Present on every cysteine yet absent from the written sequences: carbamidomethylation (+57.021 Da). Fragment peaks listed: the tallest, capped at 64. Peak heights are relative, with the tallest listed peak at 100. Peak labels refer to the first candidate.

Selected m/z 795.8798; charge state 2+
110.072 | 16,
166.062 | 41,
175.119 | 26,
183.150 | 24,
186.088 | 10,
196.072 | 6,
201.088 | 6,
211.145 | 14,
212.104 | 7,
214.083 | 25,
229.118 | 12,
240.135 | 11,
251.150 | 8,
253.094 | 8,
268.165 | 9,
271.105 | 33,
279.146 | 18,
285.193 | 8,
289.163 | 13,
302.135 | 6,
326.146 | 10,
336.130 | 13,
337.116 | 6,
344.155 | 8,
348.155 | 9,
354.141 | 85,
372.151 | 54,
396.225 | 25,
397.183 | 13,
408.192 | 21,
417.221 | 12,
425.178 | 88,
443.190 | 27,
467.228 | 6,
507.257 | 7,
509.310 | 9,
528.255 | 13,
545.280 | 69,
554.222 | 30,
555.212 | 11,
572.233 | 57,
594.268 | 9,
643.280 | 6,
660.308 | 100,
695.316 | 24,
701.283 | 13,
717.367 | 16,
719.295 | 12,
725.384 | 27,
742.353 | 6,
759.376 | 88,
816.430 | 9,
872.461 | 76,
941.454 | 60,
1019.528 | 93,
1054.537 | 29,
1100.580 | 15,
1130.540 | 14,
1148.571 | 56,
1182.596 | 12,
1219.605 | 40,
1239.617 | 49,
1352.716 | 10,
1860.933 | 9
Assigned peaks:
mz,ion
175.119,y1 +R
289.163,y2 +N
417.221,y3 +Q
545.280,y4 +Q
660.308,y5 +D
759.376,y6 +V
872.461,y7 +L
1019.528,y8 +F
1148.571,y9 +E
1219.605,y10 +A
214.083,b2 +(+27.99)-NA
271.105,b3 +G
372.151,b4 +T
443.190,b5 +A
572.233,b6 +E
719.295,b7 +F
528.255,y4-NH3
643.280,y5-NH3
742.353,y6-NH3
196.072,b2-H2O
253.094,b3-H2O
354.141,b4-H2O
425.178,b5-H2O
554.222,b6-H2O
701.283,b7-H2O
186.088,a2
344.155,a4
201.088,int AE
302.135,int TAE
348.155,int AEF
Proposed sequence: (+27.99)-NAGTAEFLVDQQNR (confidence 85%)
Formula: C66H103N21O25 | Calculated mass: 1589.7434 Da | Precursor error: +1.0 ppm | Observed mass: 1589.745 Da | Order not fixed by the main ion series: N1-A2

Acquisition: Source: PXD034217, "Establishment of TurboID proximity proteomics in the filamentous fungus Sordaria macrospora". Taxon: Sordaria macrospora. The sample: material: mycelium; medium: Sordaria Westergaard's medium with 50 nM biotin and 40 mg/L arginine; time: 4 days growth; treatment: biotin boost 10 µM, 30 min; extract: biotin affinity purification (Strep-Tactin). Digest: trypsin. Which instrument? Q Exactive HF. Fragments with a clear isotope pattern were recalculated as singly charged ions.